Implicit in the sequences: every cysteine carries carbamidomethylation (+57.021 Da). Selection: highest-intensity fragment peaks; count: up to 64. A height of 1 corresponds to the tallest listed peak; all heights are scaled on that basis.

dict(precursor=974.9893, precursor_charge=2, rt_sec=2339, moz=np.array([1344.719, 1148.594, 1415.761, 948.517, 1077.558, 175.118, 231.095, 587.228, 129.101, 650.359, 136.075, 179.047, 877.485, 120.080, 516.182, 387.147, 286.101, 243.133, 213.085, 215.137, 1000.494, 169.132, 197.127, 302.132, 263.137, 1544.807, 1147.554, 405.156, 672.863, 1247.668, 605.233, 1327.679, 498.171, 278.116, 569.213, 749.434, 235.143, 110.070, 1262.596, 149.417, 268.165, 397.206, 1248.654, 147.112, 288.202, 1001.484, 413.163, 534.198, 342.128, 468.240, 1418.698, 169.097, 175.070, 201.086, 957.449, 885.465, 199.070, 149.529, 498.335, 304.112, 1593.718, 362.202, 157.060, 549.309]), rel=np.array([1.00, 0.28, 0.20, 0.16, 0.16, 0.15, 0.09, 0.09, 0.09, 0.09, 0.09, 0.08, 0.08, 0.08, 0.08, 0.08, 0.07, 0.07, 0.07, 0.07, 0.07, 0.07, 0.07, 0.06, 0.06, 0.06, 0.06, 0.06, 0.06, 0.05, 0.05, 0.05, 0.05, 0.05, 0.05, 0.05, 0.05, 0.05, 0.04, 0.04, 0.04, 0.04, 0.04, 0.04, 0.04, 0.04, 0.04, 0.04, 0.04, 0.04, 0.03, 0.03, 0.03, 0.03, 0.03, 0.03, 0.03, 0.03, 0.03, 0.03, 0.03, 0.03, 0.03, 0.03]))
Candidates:
* SSETEAPVAEAQVTNFIR - very strong
Modified residues: none | Molecular formula: C83H133N23O31 | Intensity explained: 73% | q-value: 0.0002 | Precursor neutral mass: 1947.964 Da | Residues whose order the peaks leave open: N15-F16
Ion assignments: 120.080: immonium F; 157.060: b2-H2O; 169.097: int. AP; 169.132: int. PV-CO; 175.070: b2; 175.118: y1; 197.127: int. PV; 201.086: int. EA; 213.085: int. ET-H2O; 231.095: int. ET; 268.165: int. APV; 286.101: b3-H2O; 288.202: y2; 302.132: int. TEA; 304.112: b3; 387.147: b4-H2O; 397.206: int. EAPV; 405.156: b4; 468.240: int. PVAEA; 516.182: b5-H2O; 534.198: b5; 549.309: y4; 587.228: b6-H2O; 605.233: b6; 650.359: y5; 672.863: y12^2+; 749.434: y6; 877.485: y7; 948.517: y8; 1077.558: y9; 1148.594: y10; 1247.668: y11; 1327.679: y12-NH3; 1344.719: y12; 1415.761: y13; 1544.807: y14

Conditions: Sample details: organism: human gut metagenome; material: feces (ex vivo cultured gut microbiota). The digestion used trypsin. Peptides were fragmented with HCD and the spectra were recorded on Orbitrap Exploris 480.